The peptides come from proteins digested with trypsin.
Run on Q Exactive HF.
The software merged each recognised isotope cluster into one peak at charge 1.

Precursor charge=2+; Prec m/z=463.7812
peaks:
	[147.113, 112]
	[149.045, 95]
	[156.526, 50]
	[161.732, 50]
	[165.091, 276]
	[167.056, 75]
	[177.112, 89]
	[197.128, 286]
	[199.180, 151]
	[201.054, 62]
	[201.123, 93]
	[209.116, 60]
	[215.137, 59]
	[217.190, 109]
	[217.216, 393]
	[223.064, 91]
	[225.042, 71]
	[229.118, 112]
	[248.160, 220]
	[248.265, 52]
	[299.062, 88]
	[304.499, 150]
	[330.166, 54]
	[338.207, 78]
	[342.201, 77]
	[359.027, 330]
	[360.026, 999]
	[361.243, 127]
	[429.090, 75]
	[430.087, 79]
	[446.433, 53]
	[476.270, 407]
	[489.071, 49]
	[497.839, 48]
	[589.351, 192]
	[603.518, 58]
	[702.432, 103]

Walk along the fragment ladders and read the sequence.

The neutral mass of the precursor (m/z 463.7812, 2+) is 925.548 Da.

From a start of water plus a proton (19.018), the y ions read from the C-terminal end:
y1 147.113: +128.095 = K
y2 248.160: +101.047 = T
y3 361.243: +113.083 = L/I
y4 476.270: +115.027 = D
y5 589.351: +113.081 = L/I
y6 702.432: +113.081 = L/I
From the end of the y ladder to the whole peptide (MH+): 224.12 = residues left unassigned

These steps get as far as [224.12 Da]LLDLTK, leaving the gaps open. Mass does not tell L from I, so L stands for either.

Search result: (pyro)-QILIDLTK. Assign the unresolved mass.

Gap 224.12 -> (pyro)-QI (224.116)
Peptide mass: 925.548 Da (calculated).

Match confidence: firm
Explained peaks: y4 at 476.270 | a2 at 197.128 | y2 at 248.160 | y5 at 589.351 | y3 at 361.243 | y1 at 147.113 | y6 at 702.432 | b3 at 338.207 | internal-LID at 342.201 | internal-DLT at 330.166